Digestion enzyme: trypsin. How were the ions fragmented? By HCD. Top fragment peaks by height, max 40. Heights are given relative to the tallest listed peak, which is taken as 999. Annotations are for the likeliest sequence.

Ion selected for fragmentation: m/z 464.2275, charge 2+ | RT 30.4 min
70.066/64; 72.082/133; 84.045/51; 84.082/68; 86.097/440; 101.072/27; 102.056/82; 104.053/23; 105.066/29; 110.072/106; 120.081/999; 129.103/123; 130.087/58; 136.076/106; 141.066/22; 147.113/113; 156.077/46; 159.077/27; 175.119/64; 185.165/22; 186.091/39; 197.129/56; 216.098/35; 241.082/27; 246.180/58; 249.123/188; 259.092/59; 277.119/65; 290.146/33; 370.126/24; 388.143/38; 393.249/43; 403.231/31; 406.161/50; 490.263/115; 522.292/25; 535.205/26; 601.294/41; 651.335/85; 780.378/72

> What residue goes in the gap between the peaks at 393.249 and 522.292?
Observed difference: 129.043. Matching residue: glutamate (E). Residue mass: 129.043.

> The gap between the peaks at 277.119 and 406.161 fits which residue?
Spacing 129.042 -> glutamate (E), residue mass 129.043.

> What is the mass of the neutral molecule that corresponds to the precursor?
926.440 Da, which is the difference m/z − 1.00728 multiplied by 2.

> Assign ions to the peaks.
147.113 [y1 +K] | 246.180 [y2 +V] | 393.249 [y3 +F] | 522.292 [y4 +E] | 651.335 [y5 +E] | 780.378 [y6 +E] | 277.119 [b2 +FE] | 406.161 [b3 +E] | 535.205 [b4 +E] | 129.103 [y1-H2O] | 130.087 [y1-NH3] | 249.123 [a2] | 241.082 [int. EE-H2O] | 259.092 [int. EE] | 72.082 [imm V] | 84.045 [imm E-H2O] | 84.082 [imm K-NH3] | 102.056 [imm E] | 120.081 [imm F]

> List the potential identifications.
FEEEFVK - 0.90

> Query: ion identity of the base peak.
The peak at m/z 120.081 comes from imm F, that is, the immonium ion of phenylalanine.

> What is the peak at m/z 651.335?
m/z 651.335 is identified as y5, representing the last 5 residues (EEFVK), charge 1+.